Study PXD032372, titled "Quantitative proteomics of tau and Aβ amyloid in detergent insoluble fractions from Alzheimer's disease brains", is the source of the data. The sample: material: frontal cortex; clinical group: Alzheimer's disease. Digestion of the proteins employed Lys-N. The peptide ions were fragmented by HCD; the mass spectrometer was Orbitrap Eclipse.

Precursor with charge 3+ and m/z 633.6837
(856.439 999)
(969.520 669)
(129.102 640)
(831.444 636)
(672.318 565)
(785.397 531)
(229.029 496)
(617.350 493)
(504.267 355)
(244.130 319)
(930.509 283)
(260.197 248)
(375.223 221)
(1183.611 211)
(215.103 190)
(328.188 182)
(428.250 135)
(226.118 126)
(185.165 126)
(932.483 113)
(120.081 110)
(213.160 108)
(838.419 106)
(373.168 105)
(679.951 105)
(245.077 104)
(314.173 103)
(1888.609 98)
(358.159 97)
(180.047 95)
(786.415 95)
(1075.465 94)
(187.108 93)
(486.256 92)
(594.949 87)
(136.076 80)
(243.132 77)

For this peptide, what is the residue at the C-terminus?
Leucine or isoleucine (L/I)

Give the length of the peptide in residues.
17 residues long.

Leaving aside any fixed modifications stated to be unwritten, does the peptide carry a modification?
No, none to report.

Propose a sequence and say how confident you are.
- KDLADELALVDVIEDKL: 0.99

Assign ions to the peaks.
260.197 [y2], 375.223 [y3], 504.267 [y4], 617.350 [y5], 831.444 [y7], 930.509 [y8], 244.130 [b2], 428.250 [b4], 672.318 [b6], 785.397 [b7], 856.439 [b8], 969.520 [b9], 1183.611 [b11], 486.256 [y4-H2O], 226.118 [b2-H2O], 838.419 [b8-H2O], 185.165 [int. LV-CO], 187.108 [int. VD-CO], 213.160 [int. LV], 215.103 [int. VD], 243.132 [int. EL], 245.077 [int. DE], 328.188 [int. LVD], 358.159 [int. DEL], 373.168 [int. EDK]

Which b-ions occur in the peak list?
b2, b4, b6, b7, b8, b9 and b11.